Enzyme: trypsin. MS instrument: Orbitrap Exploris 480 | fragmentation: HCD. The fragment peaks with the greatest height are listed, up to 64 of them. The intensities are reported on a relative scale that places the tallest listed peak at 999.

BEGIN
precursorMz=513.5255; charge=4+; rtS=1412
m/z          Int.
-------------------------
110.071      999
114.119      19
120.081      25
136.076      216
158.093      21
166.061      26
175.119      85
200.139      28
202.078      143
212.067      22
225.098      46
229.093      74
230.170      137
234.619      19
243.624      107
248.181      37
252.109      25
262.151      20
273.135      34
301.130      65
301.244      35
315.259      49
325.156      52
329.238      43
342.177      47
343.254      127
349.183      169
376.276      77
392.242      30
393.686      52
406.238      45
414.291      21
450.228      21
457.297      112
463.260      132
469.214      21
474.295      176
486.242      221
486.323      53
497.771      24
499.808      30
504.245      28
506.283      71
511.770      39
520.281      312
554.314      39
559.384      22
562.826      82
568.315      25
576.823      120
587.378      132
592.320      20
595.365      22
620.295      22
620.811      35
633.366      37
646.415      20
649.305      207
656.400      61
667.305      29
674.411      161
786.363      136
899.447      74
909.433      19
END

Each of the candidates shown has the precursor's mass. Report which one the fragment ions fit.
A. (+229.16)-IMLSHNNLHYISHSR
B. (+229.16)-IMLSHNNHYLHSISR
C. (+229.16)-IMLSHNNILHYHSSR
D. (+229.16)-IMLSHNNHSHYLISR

It is C, (+229.16)-IMLSHNNILHYHSSR.

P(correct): 0.99
Identified fragments:
110.071: immonium H
136.076: immonium Y
158.093: y1-NH3
175.119: y1
225.098: int. SH
229.093: int. NN
230.170: tag ion
234.619: y4-H2O++
243.624: y4++
252.109: int. HN
262.151: y2
273.135: int. HY-CO
301.130: int. HY
315.259: a1
325.156: y5++
342.177: int. NNI
343.254: b1
349.183: y3
393.686: y6++
406.238: b5++
450.228: y7++
463.260: b6++
469.214: y4-NH3
474.295: b2
486.242: y4
511.770: b7-NH3++
520.281: b7++
559.384: a3
576.823: b8++
587.378: b3
620.811: y10++
633.366: b9++
646.415: a4
649.305: y5
656.400: b4-H2O
674.411: b4
786.363: y6
899.447: y7